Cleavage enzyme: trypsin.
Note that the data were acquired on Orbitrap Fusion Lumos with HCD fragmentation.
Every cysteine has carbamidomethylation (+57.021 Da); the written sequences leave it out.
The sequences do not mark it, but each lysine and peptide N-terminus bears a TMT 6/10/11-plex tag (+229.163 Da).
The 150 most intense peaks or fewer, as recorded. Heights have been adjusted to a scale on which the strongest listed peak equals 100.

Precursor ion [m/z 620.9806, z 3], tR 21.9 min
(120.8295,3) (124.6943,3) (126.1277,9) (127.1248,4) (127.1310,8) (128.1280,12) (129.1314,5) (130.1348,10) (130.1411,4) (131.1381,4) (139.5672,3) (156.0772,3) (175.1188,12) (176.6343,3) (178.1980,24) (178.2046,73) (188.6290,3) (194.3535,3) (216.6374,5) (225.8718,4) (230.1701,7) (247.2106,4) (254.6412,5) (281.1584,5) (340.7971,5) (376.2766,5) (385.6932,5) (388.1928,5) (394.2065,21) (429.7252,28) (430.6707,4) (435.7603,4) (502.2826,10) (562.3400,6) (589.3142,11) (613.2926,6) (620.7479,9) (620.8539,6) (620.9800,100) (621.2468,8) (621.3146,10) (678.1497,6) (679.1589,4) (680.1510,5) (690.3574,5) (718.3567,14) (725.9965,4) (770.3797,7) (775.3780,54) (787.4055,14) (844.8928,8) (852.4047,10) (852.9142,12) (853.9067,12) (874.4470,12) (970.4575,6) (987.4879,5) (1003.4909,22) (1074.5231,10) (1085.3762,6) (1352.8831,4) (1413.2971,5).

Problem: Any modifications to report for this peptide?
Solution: No modifications to list.

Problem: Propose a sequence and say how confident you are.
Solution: SGQSEGVEAPEETRR
Probability correct: 99%

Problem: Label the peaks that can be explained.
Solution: 620.9800 parent^3+; 775.3780 b6; 429.7252 y7^2+; 1003.4909 b8; 394.2065 y6^2+; 787.4055 y6; 718.3567 b5; 175.1188 y1; 874.4470 b7; 128.1280 tag reporter; 589.3142 b4; 621.3146 parent^3+ M+1; 1074.5231 b9; 502.2826 b3; 130.1348 tag reporter; 126.1277 tag reporter; 127.1310 tag reporter; 770.3797 y6-NH3; 230.1701 whole tag; 613.2926 int PEETR; 970.4575 y8-NH3; 385.6932 y6-NH3^2+; 987.4879 y8; 216.6374 y3^2+; 690.3574 y5; 281.1584 y4^2+; 129.1314 tag reporter; 127.1248 tag reporter; 131.1381 tag reporter; 130.1411 tag reporter

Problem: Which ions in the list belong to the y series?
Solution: y1, y3, y4, y5, y6, y7 and y8.

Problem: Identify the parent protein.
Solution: Apolipoprotein B receptor (Apobr, Q8VBT6), residues 69 to 83.

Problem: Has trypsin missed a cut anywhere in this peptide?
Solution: 1 altogether: after R14.